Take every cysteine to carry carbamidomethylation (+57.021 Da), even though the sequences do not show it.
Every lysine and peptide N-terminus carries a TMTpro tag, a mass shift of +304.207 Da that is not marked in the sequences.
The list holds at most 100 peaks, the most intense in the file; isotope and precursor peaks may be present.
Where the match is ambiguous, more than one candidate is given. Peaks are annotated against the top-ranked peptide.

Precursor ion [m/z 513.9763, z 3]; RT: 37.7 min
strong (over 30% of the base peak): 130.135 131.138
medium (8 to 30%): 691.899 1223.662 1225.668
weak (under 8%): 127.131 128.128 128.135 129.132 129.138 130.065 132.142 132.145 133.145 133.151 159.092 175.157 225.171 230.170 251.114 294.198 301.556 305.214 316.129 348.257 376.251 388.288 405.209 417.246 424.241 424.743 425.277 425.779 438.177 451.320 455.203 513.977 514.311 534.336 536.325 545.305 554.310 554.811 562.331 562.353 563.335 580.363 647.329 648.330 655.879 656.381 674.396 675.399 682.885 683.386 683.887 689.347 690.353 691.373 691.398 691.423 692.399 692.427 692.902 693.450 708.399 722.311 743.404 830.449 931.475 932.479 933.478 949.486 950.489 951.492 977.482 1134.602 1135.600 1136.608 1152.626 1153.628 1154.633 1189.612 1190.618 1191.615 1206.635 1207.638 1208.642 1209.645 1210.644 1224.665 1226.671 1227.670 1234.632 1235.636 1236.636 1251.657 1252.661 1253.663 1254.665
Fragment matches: y1 at 451.320, y2 at 580.363, y3 at 693.450, y4 2+ at 425.277, b1 at 376.251, b2 at 562.331, b3 at 691.373, b4 2+ at 424.241, b6 2+ at 545.305, y2-H2O at 562.353, b4-NH3 at 830.449, a1 at 348.257, a2 at 534.336, parent 3+ at 513.977, Imm-W at 159.092, whole tag at 305.214, reporter at 127.131, reporter at 128.128, reporter at 128.135, reporter at 129.132, reporter at 129.138, reporter at 130.135, reporter at 131.138, reporter at 132.142, reporter at 132.145, reporter at 133.145, reporter at 133.151, b4 2+ 13C at 424.743, y4 2+ 13C at 425.779, parent 3+ 13C at 514.311, b2 13C at 563.335
Candidate sequences:
1) AWERLEK - 98%
Mods: only the fixed ones
Mass error: +0.3 ppm
Cleavages seen: 6 of 6
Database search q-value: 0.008
Measured neutral mass: 1538.907 Da

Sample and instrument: This sample is of Rattus norvegicus origin. The sample: material: whole brain. Proteins were subjected to digestion with trypsin. The instrument in this experiment was Orbitrap Fusion; ions were fragmented by HCD.